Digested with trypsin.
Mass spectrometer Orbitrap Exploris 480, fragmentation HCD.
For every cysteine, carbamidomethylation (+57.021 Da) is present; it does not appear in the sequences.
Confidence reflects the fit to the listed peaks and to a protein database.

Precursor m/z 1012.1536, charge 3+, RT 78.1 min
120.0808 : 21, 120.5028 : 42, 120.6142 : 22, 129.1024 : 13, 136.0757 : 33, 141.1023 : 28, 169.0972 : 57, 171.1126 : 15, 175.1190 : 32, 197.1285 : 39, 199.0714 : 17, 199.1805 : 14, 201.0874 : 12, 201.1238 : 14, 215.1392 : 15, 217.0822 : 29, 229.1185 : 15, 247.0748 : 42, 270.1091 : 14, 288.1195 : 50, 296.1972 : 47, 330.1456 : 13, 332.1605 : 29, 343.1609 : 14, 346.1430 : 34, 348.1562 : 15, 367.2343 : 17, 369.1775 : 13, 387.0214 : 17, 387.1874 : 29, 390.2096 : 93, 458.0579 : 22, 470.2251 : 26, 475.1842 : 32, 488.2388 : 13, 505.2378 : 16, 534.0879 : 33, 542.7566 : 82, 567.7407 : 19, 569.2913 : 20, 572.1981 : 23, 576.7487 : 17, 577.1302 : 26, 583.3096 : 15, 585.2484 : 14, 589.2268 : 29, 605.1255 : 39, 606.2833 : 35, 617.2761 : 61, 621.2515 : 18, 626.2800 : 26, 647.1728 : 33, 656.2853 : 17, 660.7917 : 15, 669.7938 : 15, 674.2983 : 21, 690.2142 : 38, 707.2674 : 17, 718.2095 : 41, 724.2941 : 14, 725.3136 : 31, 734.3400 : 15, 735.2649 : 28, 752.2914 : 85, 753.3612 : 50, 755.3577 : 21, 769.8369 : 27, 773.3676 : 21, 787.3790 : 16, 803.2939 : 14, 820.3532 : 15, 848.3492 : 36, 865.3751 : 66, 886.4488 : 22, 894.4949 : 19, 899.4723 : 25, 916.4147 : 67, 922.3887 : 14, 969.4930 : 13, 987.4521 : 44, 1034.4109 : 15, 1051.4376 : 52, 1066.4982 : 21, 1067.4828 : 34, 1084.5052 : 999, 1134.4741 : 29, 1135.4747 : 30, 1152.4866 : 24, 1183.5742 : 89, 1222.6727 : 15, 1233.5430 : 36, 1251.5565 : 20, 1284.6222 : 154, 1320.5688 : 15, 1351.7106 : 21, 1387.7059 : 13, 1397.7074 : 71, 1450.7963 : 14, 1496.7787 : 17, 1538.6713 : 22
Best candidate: MDVENYLGETVSEAVITVPAYFTDSQR
Match confidence: 0.99
Modified residues: none; Precursor error: +3.7 ppm; Intensity explained: 72%; Backbone bonds with an ion: 21 of 26; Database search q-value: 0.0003; Observed mass: 3033.439 Da; Residues whose order the peaks leave open: M1-D2, S12-A14, Y21-F22, S25-Q26
Fragment assignments: {"y1": 175.1190, "y3": 390.2096, "y4": 505.2378, "y5": 606.2833, "y7": 916.4147, "y8": 987.4521, "y9": 1084.5052, "y9++": 542.7566, "y10": 1183.5742, "y11": 1284.6222, "y12": 1397.7074, "y13": 1496.7787, "b2": 247.0748, "b3": 346.1430, "b4": 475.1842, "b5": 589.2268, "b6": 752.2914, "b7": 865.3751, "b8": 922.3887, "b9": 1051.4376, "b10": 1152.4866, "b11": 1251.5565, "b14": 1538.6713, "y9-H2O": 1066.4982, "y9-NH3": 1067.4828, "b5-NH3": 572.1981, "b6-NH3": 735.2649, "b7-NH3": 848.3492, "b9-NH3": 1034.4109, "b10-H2O": 1134.4741, "b11-H2O": 1233.5430, "b12-H2O": 1320.5688, "a6": 724.2941, "int(PA-CO)": 141.1023, "int(PA)": 169.0972, "int(LG)": 171.1126, "int(VP)": 197.1285, "int(SE-H2O)": 199.0714, "int(EA)": 201.0874, "int(TV)": 201.1238, "int(IT)": 215.1392, "int(SE)": 217.0822, "int(VE)": 229.1185, "int(GET-H2O)": 270.1091, "int(GET)": 288.1195, "int(PAY)": 332.1605, "int(VEN)": 343.1609, "int(GETV)": 387.1874, "imm F": 120.0808, "imm Y": 136.0757, "b10-H2O isotope": 1135.4747}